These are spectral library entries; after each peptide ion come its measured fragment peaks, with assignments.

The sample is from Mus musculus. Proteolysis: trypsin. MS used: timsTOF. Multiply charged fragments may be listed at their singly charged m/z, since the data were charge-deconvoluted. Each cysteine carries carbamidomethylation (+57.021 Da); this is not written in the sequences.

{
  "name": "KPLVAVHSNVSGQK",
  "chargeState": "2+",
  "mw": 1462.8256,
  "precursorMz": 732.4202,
  "mz_array": [101.072, 102.055, 105.066, 110.072, 112.088, 119.082, 120.081, 129.102, 130.086, 131.081, 133.043, 136.076, 138.055, 141.102, 143.118, 147.113, 157.109, 157.133, 158.092, 171.077, 173.128, 175.119, 183.149, 186.123, 195.089, 201.123, 204.134, 211.144, 213.033, 215.140, 225.101, 226.155, 228.132, 229.118, 240.134, 244.165, 248.070, 258.145, 262.085, 262.151, 270.145, 275.171, 276.155, 288.202, 304.204, 310.210, 321.229, 327.167, 332.193, 339.240, 358.159, 361.154, 374.170, 381.251, 389.148, 408.100, 410.898, 419.224, 429.220, 438.307, 447.191, 451.197, 488.215, 488.307, 504.278, 509.345, 558.762, 587.302, 589.270, 604.225, 608.314, 608.410, 617.314, 627.337, 632.340, 647.314, 648.329, 659.372, 668.376, 694.353, 712.365, 714.358, 715.355, 719.367, 722.840, 723.321, 723.910, 856.429, 857.411, 955.487, 960.507, 1009.509, 1026.533, 1045.612, 1103.433, 1125.590, 1202.498, 1215.446, 1238.678, 1335.714],
  "intensity_array": [9, 3, 17, 15, 2, 3, 2, 63, 14, 3, 11, 7, 2, 3, 4, 26, 2, 2, 3, 3, 9, 43, 2, 4, 2, 3, 9, 9, 2, 3, 9, 17, 2, 2, 4, 2, 12, 9, 13, 15, 4, 3, 6, 3, 3, 8, 10, 3, 5, 8, 4, 3, 2, 7, 4, 2, 2, 13, 3, 12, 2, 15, 2, 2, 9, 4, 3, 3, 4, 8, 2, 3, 39, 2, 4, 11, 3, 9, 19, 10, 100, 16, 21, 15, 10, 9, 9, 27, 2, 11, 2, 3, 24, 2, 9, 12, 3, 3, 2, 3],
  "ion": ["Q immonium", "", "", "H immonium", "", "", "", "y1-H2O", "y1-NH3", "", "", "", "", "", "", "y1", "", "", "", "", "", "", "", "", "", "", "", "", "", "", "", "b2", "", "", "", "", "", "y2-NH3", "", "", "", "y2", "", "", "", "int. PLV", "b3-H2O", "", "y3", "b3", "", "", "", "int. PLVA", "", "", "", "y4", "", "b4", "", "", "", "", "", "b5", "", "", "", "", "", "b6", "", "", "y6", "", "", "b13²⁺", "y13²⁺", "", "", "", "", "y7", "", "", "parent-NH3²⁺", "y8", "", "y9", "", "y10-NH3", "y10", "b10", "", "y11", "", "", "y12", "y13"]
}
P(correct): 99%